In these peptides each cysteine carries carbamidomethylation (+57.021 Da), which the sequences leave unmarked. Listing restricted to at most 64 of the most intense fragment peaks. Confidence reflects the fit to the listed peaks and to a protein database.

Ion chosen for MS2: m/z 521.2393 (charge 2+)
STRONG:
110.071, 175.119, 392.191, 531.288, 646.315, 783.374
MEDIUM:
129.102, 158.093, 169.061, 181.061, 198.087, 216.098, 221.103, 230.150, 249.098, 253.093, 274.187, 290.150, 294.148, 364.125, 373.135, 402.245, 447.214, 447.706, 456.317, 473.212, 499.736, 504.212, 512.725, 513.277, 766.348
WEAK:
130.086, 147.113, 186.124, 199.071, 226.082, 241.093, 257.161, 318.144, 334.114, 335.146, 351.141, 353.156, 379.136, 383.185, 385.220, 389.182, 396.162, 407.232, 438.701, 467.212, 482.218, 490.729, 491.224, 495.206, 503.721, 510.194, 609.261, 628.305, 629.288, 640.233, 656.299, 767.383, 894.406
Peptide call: [+43.0058]-SQHDEQVR (confident, 99%)
Modifications: carbamylation on the N-terminus
Calculated monoisotopic mass: 1040.4635 Da
Precursor error: +0.5 ppm
Organism: Homo sapiens
Order not shown by the fragments: S1-Q2
Labelled peaks: y5 (646.32) | y6^2 (392.19) | y6 (783.37) | y4 (531.29) | immonium H (110.07) | y1 (175.12) | y7-NH3^2 (447.71) | y7-H2O^2 (447.21) | y3 (402.25) | precursor-NH3^2 (512.73) | int HD (253.09) | y2 (274.19) | y1-NH3 (158.09) | y4-H2O (513.28) | y6-NH3 (766.35) | int DEQ (373.14) | b2-H2O (241.09) | y2-NH3 (257.16) | y5-H2O (628.31) | int QHDE (510.19) | y5-NH3 (629.29) | y7-NH3 (894.41) | b3-NH3 (379.14) | b5 (640.23) | b3 (396.16) | y6-H2O^2 (383.19) | y3-NH3 (385.22)

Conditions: Sample species: Homo sapiens. Sample conditions: clinical group: histologically normal; time: fetal; material: placenta; extract: basic reversed-phase peptide fractionation; method: basic reversed-phase fractionation, LTQ Orbitrap Elite; fraction: 23. Digested with trypsin. Frag. method: HCD.